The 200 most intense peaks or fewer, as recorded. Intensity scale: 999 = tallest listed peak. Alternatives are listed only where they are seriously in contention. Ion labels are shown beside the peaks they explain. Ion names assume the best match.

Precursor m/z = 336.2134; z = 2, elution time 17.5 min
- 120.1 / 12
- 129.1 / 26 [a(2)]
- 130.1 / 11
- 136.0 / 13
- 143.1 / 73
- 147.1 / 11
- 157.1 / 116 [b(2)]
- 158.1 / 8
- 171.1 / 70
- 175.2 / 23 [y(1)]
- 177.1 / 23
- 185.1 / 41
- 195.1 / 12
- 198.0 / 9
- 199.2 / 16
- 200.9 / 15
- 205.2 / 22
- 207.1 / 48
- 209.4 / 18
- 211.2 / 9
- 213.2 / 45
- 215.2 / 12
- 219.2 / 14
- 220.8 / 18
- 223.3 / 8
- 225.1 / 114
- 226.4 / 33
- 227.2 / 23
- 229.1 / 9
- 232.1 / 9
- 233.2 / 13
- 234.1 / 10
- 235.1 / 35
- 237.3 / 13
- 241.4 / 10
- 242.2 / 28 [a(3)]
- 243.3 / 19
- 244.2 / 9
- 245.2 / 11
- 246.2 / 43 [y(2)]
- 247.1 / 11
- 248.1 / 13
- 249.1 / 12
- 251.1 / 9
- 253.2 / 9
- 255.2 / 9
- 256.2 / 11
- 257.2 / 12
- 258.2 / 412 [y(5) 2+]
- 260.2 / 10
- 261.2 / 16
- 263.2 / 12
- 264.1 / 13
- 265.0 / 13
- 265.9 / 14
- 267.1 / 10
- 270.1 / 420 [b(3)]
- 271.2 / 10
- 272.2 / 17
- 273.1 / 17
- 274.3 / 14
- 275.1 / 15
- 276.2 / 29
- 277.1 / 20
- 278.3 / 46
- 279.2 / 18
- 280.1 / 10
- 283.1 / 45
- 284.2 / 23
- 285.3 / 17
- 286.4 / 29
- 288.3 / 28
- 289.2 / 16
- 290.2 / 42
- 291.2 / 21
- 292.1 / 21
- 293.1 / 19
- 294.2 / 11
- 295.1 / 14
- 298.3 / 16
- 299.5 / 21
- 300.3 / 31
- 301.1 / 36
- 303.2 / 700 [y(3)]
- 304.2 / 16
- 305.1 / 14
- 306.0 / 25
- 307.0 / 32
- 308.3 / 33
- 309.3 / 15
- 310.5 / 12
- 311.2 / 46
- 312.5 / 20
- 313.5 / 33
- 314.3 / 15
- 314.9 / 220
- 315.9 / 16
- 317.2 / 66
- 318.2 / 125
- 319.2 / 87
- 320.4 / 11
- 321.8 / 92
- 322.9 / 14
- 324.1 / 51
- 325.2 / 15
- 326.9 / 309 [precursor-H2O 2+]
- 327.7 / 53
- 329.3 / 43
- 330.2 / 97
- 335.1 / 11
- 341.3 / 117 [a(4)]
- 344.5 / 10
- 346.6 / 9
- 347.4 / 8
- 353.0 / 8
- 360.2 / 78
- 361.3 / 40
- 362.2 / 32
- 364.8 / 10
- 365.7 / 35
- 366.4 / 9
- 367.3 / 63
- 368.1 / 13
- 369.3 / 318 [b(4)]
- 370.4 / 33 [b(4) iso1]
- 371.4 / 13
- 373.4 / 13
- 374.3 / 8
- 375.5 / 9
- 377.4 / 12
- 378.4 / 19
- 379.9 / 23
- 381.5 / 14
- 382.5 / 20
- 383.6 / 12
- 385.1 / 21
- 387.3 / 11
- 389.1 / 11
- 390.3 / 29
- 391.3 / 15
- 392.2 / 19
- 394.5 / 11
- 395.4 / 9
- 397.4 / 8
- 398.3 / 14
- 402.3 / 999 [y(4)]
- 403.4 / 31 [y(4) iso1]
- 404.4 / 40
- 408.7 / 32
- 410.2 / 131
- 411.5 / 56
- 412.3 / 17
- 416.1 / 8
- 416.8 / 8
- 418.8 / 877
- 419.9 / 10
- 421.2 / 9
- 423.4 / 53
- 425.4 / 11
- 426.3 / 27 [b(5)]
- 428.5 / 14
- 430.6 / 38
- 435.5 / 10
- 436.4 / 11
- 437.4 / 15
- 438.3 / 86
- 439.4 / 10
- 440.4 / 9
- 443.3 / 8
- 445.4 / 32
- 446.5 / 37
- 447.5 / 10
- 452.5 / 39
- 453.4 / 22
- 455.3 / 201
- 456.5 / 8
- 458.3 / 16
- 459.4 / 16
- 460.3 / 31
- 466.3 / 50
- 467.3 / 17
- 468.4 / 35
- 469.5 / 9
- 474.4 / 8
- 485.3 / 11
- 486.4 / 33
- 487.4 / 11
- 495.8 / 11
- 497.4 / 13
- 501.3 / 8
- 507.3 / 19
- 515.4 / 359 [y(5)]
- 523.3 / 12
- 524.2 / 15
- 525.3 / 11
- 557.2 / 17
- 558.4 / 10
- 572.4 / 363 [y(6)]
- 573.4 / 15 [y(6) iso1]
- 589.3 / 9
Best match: VGIVGAR
Confidence in the match: very strong
Other contenders: none found
Mods: none
Molecular formula: C29H54N10O8
Error: -0.5 ppm
Matched intensity: 44%
Cleavages seen: 6 of 6
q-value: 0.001
Observed mass: 670.412 Da

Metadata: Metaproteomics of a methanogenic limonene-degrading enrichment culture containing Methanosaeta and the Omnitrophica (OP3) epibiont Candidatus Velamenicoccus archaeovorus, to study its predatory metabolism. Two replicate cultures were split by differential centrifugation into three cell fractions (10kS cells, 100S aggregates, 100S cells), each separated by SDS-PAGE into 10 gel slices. Experimental condition: run type: fraction series; organism: Methanosaeta and Candidatus Velamenicoccus archaeovorus (enrichment culture); material: cells; medium: methanogenic medium with limonene as carbon source; extract: 10 000 S pellet (10kS cells); fraction: gel slice 02. The digestion used trypsin. MS instrument: LTQ Orbitrap Velos | fragmentation: CID. Fragment tolerance: 0.5 m/z.